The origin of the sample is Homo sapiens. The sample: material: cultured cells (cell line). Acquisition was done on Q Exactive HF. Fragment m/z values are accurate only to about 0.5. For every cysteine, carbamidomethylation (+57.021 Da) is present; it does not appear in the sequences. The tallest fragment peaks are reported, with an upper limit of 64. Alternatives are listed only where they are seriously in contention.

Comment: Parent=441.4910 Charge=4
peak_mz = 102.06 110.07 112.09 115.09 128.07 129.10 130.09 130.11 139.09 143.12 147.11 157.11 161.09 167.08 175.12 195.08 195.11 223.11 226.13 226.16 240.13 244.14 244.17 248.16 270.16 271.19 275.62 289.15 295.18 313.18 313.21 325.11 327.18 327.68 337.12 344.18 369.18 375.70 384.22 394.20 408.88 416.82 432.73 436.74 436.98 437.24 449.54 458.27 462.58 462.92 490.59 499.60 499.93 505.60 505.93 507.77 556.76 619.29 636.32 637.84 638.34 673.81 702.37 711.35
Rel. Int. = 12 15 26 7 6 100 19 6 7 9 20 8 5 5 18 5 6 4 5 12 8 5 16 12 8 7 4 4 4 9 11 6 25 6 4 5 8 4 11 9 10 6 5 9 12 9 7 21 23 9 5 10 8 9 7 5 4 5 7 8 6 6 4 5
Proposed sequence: none found
Neutral mass: 1761.935 Da